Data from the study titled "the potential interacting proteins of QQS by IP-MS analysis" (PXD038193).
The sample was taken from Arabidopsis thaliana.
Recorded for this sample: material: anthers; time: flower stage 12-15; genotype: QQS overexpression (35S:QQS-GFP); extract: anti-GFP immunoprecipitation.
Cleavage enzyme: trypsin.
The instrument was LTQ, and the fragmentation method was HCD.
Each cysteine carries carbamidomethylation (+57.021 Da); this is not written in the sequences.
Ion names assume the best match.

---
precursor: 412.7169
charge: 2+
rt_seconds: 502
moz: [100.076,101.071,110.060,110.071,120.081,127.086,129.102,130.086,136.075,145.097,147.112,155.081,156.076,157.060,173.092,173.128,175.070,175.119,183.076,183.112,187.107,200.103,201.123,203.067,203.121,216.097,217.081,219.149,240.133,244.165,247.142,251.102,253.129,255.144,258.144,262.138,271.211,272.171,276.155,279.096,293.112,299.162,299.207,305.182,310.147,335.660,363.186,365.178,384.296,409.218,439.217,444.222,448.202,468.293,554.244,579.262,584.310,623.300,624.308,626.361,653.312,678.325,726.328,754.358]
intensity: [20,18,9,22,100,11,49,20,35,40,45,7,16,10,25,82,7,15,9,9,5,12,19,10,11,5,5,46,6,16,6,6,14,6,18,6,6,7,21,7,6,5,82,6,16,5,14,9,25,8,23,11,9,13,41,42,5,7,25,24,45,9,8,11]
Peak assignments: 156.076: y1; 253.129: y2; 310.147: y3; 409.218: y4; 624.308: y6; 201.123: b2; 183.112: b2-H2O; 173.128: a2; 110.071: immonium H
Interpretation: TVTNVGPH
Confidence in the match: high, 85%
Lower-ranked matches: other [very low, 15%]
Mods: none | Theoretical neutral mass: 823.4188 Da | Mass error: +0.5 ppm | Bonds covered: 5 of 7 | Neutral mass: 823.419 Da | Specificity: one end was not made by the enzyme | Residues whose order the peaks leave open: T1-V2, T3-N4